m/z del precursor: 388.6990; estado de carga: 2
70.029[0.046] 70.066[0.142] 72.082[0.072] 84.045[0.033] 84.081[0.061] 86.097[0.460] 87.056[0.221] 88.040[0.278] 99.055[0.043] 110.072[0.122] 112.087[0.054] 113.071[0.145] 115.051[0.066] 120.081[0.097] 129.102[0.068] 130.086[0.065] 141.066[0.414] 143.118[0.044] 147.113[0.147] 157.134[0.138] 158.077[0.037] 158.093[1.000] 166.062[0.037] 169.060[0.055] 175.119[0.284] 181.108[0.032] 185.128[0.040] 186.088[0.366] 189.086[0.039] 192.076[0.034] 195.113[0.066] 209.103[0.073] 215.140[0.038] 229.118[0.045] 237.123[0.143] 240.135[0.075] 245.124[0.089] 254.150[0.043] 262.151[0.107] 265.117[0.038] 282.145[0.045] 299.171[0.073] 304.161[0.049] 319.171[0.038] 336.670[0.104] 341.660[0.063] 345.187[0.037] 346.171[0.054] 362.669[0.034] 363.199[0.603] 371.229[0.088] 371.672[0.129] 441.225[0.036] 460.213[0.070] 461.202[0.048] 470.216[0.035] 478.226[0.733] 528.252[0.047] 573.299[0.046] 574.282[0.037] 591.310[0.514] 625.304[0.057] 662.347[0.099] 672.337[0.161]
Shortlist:
#1 NALDTSR, 99%
Mass error: +1.3 ppm; Cleavages seen: 6 of 6; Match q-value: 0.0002; Measured neutral mass: 775.383 Da
Assignments:
86.097	immonium L/I
87.056	a1
88.040	immonium D
112.087	immonium R-NH3
157.134	AL-CO internal
158.093	a2
169.060	b2-NH3
175.119	y1
185.128	AL internal
186.088	b2
189.086	TS internal
229.118	LD internal
245.124	y2-NH3
262.151	y2
282.145	b3-NH3
299.171	b3
345.187	y3-H2O
346.171	y3-NH3
363.199	y3
460.213	y4-H2O
461.202	y4-NH3
478.226	y4
573.299	y5-H2O
574.282	y5-NH3
591.310	y5
662.347	y6

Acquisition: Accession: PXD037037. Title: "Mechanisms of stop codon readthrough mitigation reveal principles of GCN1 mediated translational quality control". The study's record names Caenorhabditis elegans and Homo sapiens. Protease for the digest: trypsin. Tandem mass spectra were obtained on Q Exactive HF by means of HCD fragmentation.